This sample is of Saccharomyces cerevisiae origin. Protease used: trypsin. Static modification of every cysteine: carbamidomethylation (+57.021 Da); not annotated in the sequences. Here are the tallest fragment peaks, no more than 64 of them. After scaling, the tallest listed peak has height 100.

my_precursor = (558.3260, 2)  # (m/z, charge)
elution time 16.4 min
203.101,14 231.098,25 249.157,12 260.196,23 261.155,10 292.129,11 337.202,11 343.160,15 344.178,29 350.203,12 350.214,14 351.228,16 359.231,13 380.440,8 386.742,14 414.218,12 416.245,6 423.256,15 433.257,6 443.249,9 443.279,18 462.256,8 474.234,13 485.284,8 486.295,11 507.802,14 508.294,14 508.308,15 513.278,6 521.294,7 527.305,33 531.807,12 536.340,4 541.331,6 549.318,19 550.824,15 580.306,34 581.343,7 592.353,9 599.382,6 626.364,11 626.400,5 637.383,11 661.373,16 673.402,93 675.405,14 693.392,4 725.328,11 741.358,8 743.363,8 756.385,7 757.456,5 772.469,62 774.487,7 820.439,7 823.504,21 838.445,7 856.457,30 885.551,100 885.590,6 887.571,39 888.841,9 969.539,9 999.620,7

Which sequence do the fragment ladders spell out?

The precursor ion at m/z 558.3260 carries charge 2+, so its neutral mass is 1114.637 Da.

y series (read from the C-terminus; start 19.018, water plus a proton):
y2 260.196: +241.178 = a gap that may be K + L/I (this step gives no order)
y3 423.256: +163.060 = Y
y4 536.340: +113.084 = L/I
y5 673.402: +137.062 = H
y6 772.469: +99.067 = V
y7 885.551: +113.082 = L/I
Between the last y ion and the whole peptide (MH+): 230.09 = a gap that may be E + T, or M + V (this step gives no order)

For the b series, read from the N-terminus and start from a proton (1.007):
b2 231.098: +230.091 = a gap that may be E + T, or M + V (this step gives no order)
b3 344.178: +113.080 = L/I
b4 443.249: +99.071 = V
b5 580.306: +137.057 = H
b6 693.392: +113.086 = L/I
b7 856.457: +163.065 = Y
b8 969.539: +113.082 = L/I
Gap from the last b ion to MH+ - H2O: 128.10 = K

The steps fix {230.091}LVHLYLK, where a mass stands for residues that they leave open. Read L as L or I.

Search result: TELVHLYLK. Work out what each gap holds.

230.091: TE, 230.090 by calculation
Total: 1114.639 Da calculated, 1114.637 Da from the precursor.

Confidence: very strong
Identified fragments: y(2) +LK = 260.196, y(3) +Y = 423.256, y(4) +L = 536.340, y(5) +H = 673.402, y(5)++ = 337.202, y(6) +V = 772.469, y(6)++ = 386.742, y(7) +L = 885.551, y(7)++ = 443.279, y(8)++ +E = 507.802, b(2) +TE = 231.098, b(3) +L = 344.178, b(4) +V = 443.249, b(5) +H = 580.306, b(6) +L = 693.392, b(7) +Y = 856.457, b(8) +L = 969.539, b(7)-H2O = 838.445, a(2) = 203.101, prec-H2O++ = 549.318, internal LVH = 350.214, internal VHLY = 513.278, y(8)++ 13C = 508.308